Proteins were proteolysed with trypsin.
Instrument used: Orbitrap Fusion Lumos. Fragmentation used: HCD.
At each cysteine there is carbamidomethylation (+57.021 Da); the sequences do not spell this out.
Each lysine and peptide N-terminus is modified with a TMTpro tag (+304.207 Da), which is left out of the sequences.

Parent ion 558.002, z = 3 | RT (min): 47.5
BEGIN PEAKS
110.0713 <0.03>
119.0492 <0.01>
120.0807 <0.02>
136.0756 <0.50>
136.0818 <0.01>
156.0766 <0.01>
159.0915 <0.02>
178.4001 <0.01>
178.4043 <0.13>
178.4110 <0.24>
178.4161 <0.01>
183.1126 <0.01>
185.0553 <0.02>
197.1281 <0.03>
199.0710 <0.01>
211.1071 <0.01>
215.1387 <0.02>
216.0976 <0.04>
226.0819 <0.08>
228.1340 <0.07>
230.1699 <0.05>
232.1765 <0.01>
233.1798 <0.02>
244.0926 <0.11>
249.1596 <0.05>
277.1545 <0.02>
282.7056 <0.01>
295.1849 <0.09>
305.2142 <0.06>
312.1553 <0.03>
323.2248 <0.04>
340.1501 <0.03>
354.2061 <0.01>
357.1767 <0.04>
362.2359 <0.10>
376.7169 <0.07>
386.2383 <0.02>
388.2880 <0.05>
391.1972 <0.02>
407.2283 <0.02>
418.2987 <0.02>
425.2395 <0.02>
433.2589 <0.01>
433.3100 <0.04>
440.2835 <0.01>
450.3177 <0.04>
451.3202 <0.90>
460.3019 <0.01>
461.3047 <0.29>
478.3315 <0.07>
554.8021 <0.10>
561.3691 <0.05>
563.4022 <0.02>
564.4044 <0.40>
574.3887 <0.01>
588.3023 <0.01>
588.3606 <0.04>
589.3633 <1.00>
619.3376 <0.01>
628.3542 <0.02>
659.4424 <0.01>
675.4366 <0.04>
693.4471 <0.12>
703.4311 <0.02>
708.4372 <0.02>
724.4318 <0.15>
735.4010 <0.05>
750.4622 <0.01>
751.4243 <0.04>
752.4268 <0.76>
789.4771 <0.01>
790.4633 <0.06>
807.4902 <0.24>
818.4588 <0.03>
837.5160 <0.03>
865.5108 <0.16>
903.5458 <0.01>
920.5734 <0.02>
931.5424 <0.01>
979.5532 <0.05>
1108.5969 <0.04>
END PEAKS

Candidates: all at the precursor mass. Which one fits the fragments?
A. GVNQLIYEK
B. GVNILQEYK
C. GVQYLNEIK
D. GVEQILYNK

Final answer: C, GVQYLNEIK. Looking at matched b and y ions, we get 3 for A, 3 for B, 13 for C and 3 for D.

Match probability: 99%
Annotated peaks: 136.0756 [Y immonium]; 216.0976 [internal NE-28]; 226.0819 [internal NE-18]; 228.1340 [internal VQ]; 244.0926 [internal NE]; 249.1596 [internal YL-28]; 277.1545 [internal YL]; 282.7056 [y2^2]; 305.2142 [cleaved tag]; 357.1767 [internal LNE]; 362.2359 [b1]; 391.1972 [internal VQY]; 433.3100 [a2]; 451.3202 [y1]; 461.3047 [b2]; 561.3691 [a3]; 564.4044 [y2]; 589.3633 [b3]; 675.4366 [y3-18]; 693.4471 [y3]; 724.4318 [a4]; 735.4010 [b4-17]; 752.4268 [b4]; 789.4771 [y4-18]; 790.4633 [y4-17]; 807.4902 [y4]; 837.5160 [a5]; 865.5108 [b5]; 903.5458 [y5-17]; 920.5734 [y5]; 979.5532 [b6]; 1108.5969 [b7]